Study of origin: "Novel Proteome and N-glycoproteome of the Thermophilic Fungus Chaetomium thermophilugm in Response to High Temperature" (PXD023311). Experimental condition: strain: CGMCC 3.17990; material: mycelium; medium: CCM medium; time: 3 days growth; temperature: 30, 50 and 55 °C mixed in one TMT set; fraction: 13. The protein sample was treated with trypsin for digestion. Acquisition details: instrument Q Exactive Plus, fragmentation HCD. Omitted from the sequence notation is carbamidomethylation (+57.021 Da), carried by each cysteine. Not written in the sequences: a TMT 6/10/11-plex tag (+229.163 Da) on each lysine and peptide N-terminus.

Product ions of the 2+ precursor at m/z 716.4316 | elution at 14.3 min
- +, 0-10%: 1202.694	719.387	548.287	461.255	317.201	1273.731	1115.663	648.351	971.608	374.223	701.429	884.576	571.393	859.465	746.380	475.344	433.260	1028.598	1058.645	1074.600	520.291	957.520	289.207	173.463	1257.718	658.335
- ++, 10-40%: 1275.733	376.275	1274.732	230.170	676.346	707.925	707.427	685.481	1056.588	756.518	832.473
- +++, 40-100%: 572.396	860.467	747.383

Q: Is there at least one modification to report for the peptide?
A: Negative.

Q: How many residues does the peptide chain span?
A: Residues: 10.

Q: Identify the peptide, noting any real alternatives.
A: SGSSQALPVK, probability 99%

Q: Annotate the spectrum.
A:
230.170: intact tag
289.207: a_1
317.201: b_1
374.223: b_2
376.275: y_1
433.260: a_3
461.255: b_3
475.344: y_2
520.291: a_4
548.287: b_4
572.396: y_3
648.351: a_5
658.335: b_5-H2O
676.346: b_5
685.481: y_4
707.427: precursor-H2O++
707.925: precursor-NH3++
719.387: a_6
747.383: b_6
756.518: y_5
832.473: a_7
860.467: b_7
884.576: y_6
957.520: b_8
971.608: y_7
1028.598: a_9
1056.588: b_9
1058.645: y_8
1115.663: y_9

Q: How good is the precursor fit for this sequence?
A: We calculate m/z 716.4322, so the error is -0.9 ppm.

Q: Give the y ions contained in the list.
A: y1, y2, y3, y4, y5, y6, y7, y8 and y9.